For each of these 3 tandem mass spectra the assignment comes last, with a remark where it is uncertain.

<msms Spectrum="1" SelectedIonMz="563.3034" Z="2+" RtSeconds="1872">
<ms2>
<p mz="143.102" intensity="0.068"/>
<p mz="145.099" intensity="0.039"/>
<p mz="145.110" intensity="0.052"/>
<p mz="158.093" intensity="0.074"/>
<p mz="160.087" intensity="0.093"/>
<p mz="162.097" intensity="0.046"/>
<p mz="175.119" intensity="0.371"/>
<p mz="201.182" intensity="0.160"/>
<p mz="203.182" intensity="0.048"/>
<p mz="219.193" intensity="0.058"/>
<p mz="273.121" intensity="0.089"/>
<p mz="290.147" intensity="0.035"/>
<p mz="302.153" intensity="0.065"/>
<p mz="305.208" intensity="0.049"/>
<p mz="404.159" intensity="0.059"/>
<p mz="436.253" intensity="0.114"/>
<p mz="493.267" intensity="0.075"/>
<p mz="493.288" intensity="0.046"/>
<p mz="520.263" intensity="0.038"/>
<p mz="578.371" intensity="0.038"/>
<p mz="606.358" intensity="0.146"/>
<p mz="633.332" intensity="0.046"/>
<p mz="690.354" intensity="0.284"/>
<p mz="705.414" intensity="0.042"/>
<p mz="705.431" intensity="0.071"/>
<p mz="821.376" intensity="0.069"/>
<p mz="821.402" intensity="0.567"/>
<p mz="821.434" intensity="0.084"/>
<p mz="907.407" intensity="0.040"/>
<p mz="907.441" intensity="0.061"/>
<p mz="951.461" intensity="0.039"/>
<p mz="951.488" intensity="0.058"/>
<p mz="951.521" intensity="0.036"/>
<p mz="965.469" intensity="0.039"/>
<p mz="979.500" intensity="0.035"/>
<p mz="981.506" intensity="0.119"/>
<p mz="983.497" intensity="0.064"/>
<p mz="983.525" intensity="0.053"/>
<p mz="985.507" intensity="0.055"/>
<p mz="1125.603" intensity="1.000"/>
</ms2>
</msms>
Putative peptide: (itraq8)-MGLVMDR, 99%
Elemental formula: C40[13C]7H84N13[15N]O13S2; Precursor error: -5.9 ppm; From protein: Heterogeneous nuclear ribonucleoprotein M (Hnrnpm, Q9D0E1); Residues: 436-442; Organism: Mus musculus
Identified fragments: 158.093 (y1-NH3+) | 175.119 (y1+) | 273.121 (y2-NH3+) | 290.147 (y2+) | 404.159 (y3-NH3+) | 436.253 (b1+) | 493.267 (b2+) | 520.263 (y4+) | 578.371 (a3+) | 606.358 (b3+) | 633.332 (y5+) | 690.354 (y6+) | 705.431 (b4+) | 951.488 (b6+) | 1125.603 (precursor+)

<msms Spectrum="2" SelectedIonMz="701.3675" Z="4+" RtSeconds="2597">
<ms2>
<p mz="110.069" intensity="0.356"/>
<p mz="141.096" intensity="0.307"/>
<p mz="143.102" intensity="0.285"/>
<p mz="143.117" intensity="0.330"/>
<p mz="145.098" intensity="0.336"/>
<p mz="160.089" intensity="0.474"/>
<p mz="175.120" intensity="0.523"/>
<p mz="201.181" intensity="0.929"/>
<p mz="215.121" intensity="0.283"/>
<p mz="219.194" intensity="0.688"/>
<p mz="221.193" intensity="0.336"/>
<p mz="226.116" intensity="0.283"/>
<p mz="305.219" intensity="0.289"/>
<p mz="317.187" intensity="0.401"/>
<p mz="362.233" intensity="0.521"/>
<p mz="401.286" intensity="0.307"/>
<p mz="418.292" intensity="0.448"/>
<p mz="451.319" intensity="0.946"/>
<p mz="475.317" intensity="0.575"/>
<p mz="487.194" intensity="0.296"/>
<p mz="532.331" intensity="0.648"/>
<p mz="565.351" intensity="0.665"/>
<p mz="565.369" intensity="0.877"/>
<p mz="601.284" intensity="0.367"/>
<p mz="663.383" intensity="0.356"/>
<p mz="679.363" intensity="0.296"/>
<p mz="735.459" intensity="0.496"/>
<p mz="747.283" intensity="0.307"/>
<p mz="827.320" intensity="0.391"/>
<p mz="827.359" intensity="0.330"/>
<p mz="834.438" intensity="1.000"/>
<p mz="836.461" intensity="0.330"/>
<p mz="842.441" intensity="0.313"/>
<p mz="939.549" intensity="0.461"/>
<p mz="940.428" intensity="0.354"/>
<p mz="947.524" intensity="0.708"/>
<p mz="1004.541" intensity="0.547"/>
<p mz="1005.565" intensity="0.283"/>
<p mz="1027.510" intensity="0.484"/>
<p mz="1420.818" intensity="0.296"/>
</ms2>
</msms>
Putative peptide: (itraq8)-GIGMGNLGPAGM(ox)GMEGIGFGINK(itraq8), 50%; (itraq8)-GIGMGNLGPAGMGM(ox)EGIGFGINK(itraq8), 50%
Same sequence; the site is what is uncertain.
From protein: Heterogeneous nuclear ribonucleoprotein M (Hnrnpm, Q9D0E1); Residues: 322-344; Organism: Mus musculus
Identified fragments under the best match: 226.116 (int. GPA) | 362.233 (b1+) | 451.319 (y1+) | 475.317 (b2+) | 532.331 (b3+) | 565.369 (y2+) | 663.383 (b4+) | 735.459 (y4+) | 834.438 (b6+) | 842.441 (y14-H2O++) | 939.549 (y6+) | 947.524 (b7+) | 1004.541 (b8+)

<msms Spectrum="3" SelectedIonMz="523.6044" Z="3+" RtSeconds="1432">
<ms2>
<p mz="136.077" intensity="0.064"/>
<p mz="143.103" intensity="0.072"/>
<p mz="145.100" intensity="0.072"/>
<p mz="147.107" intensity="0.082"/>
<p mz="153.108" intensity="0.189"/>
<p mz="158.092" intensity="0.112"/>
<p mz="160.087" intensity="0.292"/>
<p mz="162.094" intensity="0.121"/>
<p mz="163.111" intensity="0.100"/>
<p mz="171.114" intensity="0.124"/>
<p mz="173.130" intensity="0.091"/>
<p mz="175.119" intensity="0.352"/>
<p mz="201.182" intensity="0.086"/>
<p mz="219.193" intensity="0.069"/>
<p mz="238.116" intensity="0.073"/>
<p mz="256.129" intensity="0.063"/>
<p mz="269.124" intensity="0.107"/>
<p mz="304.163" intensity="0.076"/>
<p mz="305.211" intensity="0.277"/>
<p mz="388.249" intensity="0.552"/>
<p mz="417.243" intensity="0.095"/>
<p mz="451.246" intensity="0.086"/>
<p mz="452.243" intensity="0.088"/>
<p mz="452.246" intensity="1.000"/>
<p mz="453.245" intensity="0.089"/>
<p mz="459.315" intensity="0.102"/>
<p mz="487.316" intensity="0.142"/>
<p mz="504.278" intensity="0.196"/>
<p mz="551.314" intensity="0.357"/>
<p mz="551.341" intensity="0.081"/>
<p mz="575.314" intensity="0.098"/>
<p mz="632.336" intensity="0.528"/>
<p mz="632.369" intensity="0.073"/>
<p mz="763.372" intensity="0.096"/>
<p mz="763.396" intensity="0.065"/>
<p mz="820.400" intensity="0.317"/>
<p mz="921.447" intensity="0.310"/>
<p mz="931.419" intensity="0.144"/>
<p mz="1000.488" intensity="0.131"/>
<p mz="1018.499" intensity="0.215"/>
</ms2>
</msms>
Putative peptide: (itraq8)-M(ox)VPTGMGASLER, 99%
Elemental formula: C58[13C]7H113N18[15N]O21S2; Precursor error: -5.8 ppm; From protein: Heterogeneous nuclear ribonucleoprotein M (Hnrnpm, Q9D0E1); Residues: 531-542; Organism: Mus musculus
Identified fragments: 158.092 (y1-NH3+) | 175.119 (y1+) | 256.129 (int. PTG) | 304.163 (y2+) | 305.211 (intact tag) | 417.243 (y3+) | 452.246 (b1+) | 487.316 (b2-CH4SO+) | 504.278 (y4+) | 551.314 (b2+) | 575.314 (y5+) | 632.336 (y6+) | 763.372 (y7+) | 820.400 (y8+) | 921.447 (y9+) | 1000.488 (y10-H2O+) | 1018.499 (y10+)

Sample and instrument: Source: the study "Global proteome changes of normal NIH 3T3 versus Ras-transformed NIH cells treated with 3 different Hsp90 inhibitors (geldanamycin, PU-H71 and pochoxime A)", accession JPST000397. Biological source: Mus musculus. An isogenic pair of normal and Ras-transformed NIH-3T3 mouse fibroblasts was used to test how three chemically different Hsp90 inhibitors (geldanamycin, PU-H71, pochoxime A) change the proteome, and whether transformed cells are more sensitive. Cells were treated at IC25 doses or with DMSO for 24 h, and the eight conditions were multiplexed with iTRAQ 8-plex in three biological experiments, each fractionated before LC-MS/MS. The protease used was trypsin. Spectra from TripleTOF 5600.